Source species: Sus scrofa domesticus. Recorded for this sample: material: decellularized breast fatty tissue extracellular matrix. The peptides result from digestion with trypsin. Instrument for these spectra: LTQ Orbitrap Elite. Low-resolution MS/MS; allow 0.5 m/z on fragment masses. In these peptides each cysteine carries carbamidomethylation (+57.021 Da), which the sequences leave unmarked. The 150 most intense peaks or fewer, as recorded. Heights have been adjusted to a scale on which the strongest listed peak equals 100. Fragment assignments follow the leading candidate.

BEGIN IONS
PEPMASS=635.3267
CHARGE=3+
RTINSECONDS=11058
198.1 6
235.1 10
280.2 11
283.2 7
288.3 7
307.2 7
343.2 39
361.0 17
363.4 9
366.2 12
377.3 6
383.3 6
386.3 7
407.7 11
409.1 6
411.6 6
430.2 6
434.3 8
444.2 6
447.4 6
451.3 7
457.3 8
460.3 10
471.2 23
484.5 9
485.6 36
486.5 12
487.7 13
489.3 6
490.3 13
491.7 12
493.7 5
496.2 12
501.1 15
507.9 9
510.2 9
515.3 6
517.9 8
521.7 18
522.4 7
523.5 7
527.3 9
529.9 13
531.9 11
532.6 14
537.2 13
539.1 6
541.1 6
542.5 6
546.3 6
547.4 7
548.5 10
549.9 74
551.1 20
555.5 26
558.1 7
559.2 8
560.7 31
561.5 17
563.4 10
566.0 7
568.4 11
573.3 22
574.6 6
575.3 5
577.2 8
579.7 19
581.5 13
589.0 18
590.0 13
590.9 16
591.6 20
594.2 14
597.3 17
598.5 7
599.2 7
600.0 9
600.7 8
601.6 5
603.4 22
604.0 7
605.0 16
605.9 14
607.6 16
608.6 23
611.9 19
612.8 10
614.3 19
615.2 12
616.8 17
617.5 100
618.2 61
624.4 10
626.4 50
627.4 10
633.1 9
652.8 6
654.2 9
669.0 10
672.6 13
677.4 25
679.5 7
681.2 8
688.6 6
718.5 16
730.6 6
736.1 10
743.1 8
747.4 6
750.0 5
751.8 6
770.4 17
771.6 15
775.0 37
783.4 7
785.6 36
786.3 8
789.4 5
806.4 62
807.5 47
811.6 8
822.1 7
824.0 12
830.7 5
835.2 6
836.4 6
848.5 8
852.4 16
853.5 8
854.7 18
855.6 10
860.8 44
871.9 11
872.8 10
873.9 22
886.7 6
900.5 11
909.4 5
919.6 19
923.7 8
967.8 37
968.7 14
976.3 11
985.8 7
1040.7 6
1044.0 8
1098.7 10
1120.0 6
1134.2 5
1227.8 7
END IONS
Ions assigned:
m/z 363.4: y3+ +ESK
m/z 434.3: y4+ +A
m/z 548.5: y5+ +N
m/z 677.4: y6+ +E
m/z 806.4: y7+ +E
m/z 919.6: y8+ +I
m/z 460.3: y8++
m/z 560.7: y10++ +SI
m/z 616.8: y11++ +I
m/z 860.8: y15++
m/z 559.2: b5+
m/z 785.6: b7+ +II
m/z 1098.7: b10+ +SII
m/z 549.9: b10++
m/z 1227.8: b11+ +E
m/z 614.3: b11++
m/z 736.1: b13++ +EN
m/z 789.4: y7-NH3+
Ranking:
1. AIVDCIISIIEENAESK, 99%
Modifications: only the fixed ones
Formula: C81H138N20O30S
Theoretical neutral mass: 1902.9608 Da
Mass error: -1.4 ppm
Bonds covered: 10 of 16
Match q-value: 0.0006
Precursor neutral mass: 1902.958 Da
Order not fixed by the main ion series: A1-I2, V3-C5, S8-I9, E15-K17